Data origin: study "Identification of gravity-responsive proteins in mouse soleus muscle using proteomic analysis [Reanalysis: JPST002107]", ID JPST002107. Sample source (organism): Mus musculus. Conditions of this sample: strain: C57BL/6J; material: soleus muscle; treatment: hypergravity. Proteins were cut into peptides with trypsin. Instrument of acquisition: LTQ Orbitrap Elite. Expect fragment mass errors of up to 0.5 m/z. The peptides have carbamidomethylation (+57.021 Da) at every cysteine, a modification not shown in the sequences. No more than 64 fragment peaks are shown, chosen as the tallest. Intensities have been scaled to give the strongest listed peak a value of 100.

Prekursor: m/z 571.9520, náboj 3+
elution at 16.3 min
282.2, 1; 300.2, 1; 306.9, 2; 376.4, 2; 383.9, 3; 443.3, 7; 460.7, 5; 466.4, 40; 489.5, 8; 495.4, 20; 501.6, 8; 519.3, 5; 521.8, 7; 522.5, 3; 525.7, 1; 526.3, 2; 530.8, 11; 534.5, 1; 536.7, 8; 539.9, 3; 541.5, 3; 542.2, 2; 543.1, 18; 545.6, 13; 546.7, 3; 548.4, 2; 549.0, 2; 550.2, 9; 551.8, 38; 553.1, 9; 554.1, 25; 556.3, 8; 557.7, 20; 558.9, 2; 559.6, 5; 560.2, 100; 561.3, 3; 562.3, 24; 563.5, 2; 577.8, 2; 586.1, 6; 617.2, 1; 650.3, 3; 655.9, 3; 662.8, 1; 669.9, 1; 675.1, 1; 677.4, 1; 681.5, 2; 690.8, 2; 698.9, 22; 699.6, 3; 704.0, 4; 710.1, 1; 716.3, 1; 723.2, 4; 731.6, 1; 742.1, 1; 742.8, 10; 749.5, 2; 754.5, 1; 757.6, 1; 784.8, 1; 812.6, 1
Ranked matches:
* ETSPEQR[+0.9840]GSEVHTKK (confidence 0.60)
* ETSPEQ[+0.9840]RGSEVHTKK (confidence 0.30)
The doubt is over which residue is modified.
Observed mass: 1712.834 Da
Peak identities for the leading candidate:
m/z 443.3: y8^2
m/z 466.4: y12^3
m/z 495.4: y4-18 or y13^3
m/z 521.8: y9^2
m/z 526.3: b5-18
m/z 543.1: b10-18^2 or b10-17^2
m/z 551.8: b10^2
m/z 586.1: y10^2
m/z 650.3: y11^2
m/z 698.9: y12^2
m/z 742.8: y13^2